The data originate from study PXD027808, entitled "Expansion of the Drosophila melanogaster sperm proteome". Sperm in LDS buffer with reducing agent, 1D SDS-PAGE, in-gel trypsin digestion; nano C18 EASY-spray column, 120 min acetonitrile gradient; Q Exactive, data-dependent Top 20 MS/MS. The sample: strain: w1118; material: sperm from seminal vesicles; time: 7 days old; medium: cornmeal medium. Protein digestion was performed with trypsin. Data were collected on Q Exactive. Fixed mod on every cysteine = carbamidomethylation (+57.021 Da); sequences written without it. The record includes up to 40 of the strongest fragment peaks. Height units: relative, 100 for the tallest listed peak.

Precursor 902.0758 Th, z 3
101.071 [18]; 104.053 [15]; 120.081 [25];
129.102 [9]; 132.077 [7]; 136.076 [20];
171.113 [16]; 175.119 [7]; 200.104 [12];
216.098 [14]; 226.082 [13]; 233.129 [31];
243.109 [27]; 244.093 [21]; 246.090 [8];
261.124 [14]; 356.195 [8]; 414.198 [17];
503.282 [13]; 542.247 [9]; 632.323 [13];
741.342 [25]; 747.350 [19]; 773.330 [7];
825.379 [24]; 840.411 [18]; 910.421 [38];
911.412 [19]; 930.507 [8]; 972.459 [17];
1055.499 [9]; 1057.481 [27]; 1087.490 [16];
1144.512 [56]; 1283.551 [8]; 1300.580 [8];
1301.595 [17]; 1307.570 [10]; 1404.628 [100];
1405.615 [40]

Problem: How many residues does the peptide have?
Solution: Residue count: 23.

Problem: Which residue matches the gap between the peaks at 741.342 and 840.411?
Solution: They sit 99.069 apart, and that matches valine (V) (residue mass 99.068).

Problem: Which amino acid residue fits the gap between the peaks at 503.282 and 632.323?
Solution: A gap of 129.041 fits glutamate (E), residue mass 129.043.

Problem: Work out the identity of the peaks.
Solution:
- 503.282: y4
- 632.323: y5
- 747.350: y6
- 910.421: y7
- 1057.481: y8
- 1144.512: y9
- 1307.570: y10
- 1404.628: y11
- 171.113: b2
- 414.198: b4
- 741.342: b7
- 840.411: b8
- 1055.499: b10
- 1300.580: b12
- 129.102: y1-H2O
- 1283.551: b12-NH3
- 200.104: int(AQ)
- 216.098: int(TN)
- 233.129: int(PY-CO)
- 244.093: int(QD)
- 246.090: int(NM)
- 261.124: int(PY)
- 101.071: imm(Q)
- 104.053: imm(M)
- 120.081: imm(F)
- 136.076: imm(Y)

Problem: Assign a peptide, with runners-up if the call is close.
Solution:
* VAQDPTEVTNMNPYSFYDELQDK (confident, 99%)

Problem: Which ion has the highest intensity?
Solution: The m/z 1404.628 peak is y11, meaning the last 11 residues (PYSFYDELQDK), charge 1+.

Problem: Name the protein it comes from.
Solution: Male fertility factor kl5 (kl-5, Q5LJN5), residues 1026 to 1048.